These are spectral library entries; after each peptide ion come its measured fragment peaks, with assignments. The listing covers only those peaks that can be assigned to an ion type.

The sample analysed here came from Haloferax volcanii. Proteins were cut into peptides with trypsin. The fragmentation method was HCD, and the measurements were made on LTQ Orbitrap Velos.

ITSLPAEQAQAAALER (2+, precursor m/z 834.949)
```
141.1025  81 "internal-PA-28"
169.0974  121 "internal-PA"
175.1192  127 "y1"
187.1443  76 "a2"
197.1287  195 "b2-18"
215.1392  109 "b2"
284.1606  509 "b3-18"
298.1400  112 "internal-PAE"
302.1715  56 "b3"
417.2468  35 "y3"
426.1989  73 "internal-PAEQ"
488.2838  51 "y4"
497.2349  45 "internal-PAEQA"
559.3198  84 "y5"
625.2955  34 "internal-PAEQAQ"
627.8247  27 "y12^2"
630.3572  113 "y6"
741.3880  24 "y7-17"
758.4157  119 "y7"
829.4532  192 "y8"
940.4836  49 "y9-17"
957.5112  184 "y9"
1068.5385  25 "y10-18"
1086.5555  167 "y10"
1157.5929  175 "y11"
1237.6229  40 "y12-17"
1254.6451  999 "y12"
1454.7494  58 "y14"
```
Estimated confidence: 0.99